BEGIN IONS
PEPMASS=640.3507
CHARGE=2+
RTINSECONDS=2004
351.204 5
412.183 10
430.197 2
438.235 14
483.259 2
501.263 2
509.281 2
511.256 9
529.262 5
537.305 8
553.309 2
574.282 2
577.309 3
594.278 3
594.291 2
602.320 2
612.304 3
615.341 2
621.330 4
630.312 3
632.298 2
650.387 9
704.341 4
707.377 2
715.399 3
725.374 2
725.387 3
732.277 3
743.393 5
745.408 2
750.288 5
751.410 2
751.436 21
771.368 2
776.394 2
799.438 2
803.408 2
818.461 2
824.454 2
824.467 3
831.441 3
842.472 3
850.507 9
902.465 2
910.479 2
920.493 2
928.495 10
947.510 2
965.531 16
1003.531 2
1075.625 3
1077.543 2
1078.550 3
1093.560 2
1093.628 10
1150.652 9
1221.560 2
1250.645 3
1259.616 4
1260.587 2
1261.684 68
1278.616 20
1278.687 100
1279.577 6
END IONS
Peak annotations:
751.44  y7
965.53  y9
438.24  y4
412.18  b4-H2O
1093.63  y10
511.26  b5-H2O
850.51  y8
1150.65  y11
650.39  y6
537.31  y5
743.39  b7
351.20  y3
529.26  b5
612.30  b6-H2O
842.47  b8
630.31  b6
1075.63  y10-H2O
715.40  a7
725.39  b7-H2O
947.51  y9-H2O
430.20  b4
602.32  a6
824.45  b8-H2O
Peptide: EGKDVTLVSFGK (confidence 99%)
Modified residues: none; Molecular formula: C57H94N14O19; Error: +3.8 ppm; Matched intensity: 35%; Backbone bonds with an ion: 9 of 11; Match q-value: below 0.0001; Protein match: Pyruvate dehydrogenase complex E1 component subunit beta (D1631_06545, A0A3M7THD6); Taxon: Chryseobacterium nematophagum; Precursor neutral mass: 1278.687 Da; Order taken from the database: F10-K12

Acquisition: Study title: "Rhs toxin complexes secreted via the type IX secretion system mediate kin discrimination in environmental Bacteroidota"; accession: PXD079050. The sample under study is from Chryseobacterium nematophagum. The sample: material: culture supernatant (secreted proteins); time: overnight culture; extract: TCA precipitation. The protease used was trypsin. Acquisition was done on timsTOF HT.